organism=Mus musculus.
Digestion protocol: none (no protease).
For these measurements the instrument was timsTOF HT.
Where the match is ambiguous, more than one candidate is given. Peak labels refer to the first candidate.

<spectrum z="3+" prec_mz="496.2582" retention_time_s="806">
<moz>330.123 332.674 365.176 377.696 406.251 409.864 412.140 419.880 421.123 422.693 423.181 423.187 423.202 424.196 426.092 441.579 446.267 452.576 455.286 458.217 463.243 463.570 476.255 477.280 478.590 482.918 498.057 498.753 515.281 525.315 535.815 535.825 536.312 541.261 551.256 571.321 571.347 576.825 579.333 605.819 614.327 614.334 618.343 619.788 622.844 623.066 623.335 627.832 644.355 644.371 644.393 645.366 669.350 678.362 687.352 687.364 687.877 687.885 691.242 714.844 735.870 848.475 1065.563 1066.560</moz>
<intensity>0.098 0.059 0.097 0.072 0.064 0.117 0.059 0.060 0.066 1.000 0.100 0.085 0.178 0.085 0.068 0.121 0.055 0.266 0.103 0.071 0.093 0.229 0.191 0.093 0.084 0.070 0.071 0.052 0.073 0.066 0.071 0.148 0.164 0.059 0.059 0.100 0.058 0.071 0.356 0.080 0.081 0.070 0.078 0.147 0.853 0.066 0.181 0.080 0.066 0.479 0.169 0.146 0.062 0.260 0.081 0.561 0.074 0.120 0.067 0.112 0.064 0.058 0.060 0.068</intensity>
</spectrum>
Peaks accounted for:
mz,ion
535.815,y9^2+
579.333,y10^2+
622.844,y11^2+
687.364,y12^2+
330.123,b3
614.327,y11-NH3^2+
678.362,y12-H2O^2+
Leading candidate: (ac)-AESSGSPHRLLYK
Estimated probability: 0.90
Could also be: -
Modified residues: acetylation on the N-terminus; Chemical formula: C65H103N19O21; Calculated monoisotopic mass: 1485.7576 Da; Mass error: -3.2 ppm; Matched intensity: 25%; Bonds covered: 4 of 12; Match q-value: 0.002; From protein: RPA-interacting protein (Rpain, Q9CWY9); Protein's organism: Mus musculus; Order not fixed by the main ion series: G5-K13